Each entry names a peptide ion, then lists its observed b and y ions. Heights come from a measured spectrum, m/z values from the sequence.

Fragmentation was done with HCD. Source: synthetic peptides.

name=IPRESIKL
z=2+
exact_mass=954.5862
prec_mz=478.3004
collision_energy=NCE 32
MZ           Abund        annotation
======================================
132.102      11.0         y1+
211.144      1.0          b2+
260.197      30.0         y2+
292.164      3.0          b5++
367.245      3.0          b3+
412.753      13.0         b7++
421.758      61.0         y7++
496.288      4.0          b4+
583.320      57.0         b5+
696.404      100.0        b6+
745.457      4.0          y6+
824.499      19.0         b7+
842.509      44.0         y7+
//

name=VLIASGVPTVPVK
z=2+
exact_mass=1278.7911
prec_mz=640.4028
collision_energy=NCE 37
MZ           Abund        annotation
======================================
147.113      13.0         y1+
213.160      88.0         b2+
246.181      5.0          y2+
320.705      3.0          y6++
326.244      13.0         b3+
343.234      100.0        y3+
397.281      2.0          b4+
442.302      8.0          y4+
543.350      1.0          y5+
640.403      43.0         y6+
739.471      2.0          y7+
796.493      6.0          y8+
883.525      13.0         y9+
954.562      15.0         y10+
1067.646     5.0          y11+
//

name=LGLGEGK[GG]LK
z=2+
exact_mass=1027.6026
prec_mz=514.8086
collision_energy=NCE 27
MZ           Abund        annotation
======================================
147.113      6.0          y1+
171.113      21.0         b2+
260.197      5.0          y2+
284.197      10.0         b3+
341.218      4.0          b4+
373.214      3.0          y6++
429.756      38.0         y7++
458.267      16.0         y8++
470.261      4.0          b5+
502.335      3.0          y3+
559.356      31.0         y4+
688.399      20.0         y5+
745.420      100.0        y6+
769.420      4.0          b7+
858.504      20.0         y7+
882.504      5.0          b8+
915.526      44.0         y8+
//

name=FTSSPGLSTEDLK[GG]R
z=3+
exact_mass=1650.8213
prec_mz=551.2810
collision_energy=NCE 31
MZ           Abund        annotation
======================================
175.119      9.0          y1+
249.123      30.0         b2+
323.188      1.0          y4++
387.709      1.0          y5++
417.257      8.0          y2+
438.233      5.0          y6++
481.749      4.0          y7++
530.341      11.0         y3+
538.291      2.0          y8++
566.801      2.0          y9++
577.262      6.0          b6+
615.328      100.0        y10++
645.368      28.0         y4+
658.844      12.0         y11++
690.346      3.0          b7+
702.360      3.0          y12++
752.884      3.0          y13++
774.410      23.0         y5+
875.458      22.0         y6+
962.490      32.0         y7+
1075.574     5.0          y8+
1132.596     7.0          y9+
1229.648     5.0          y10+
//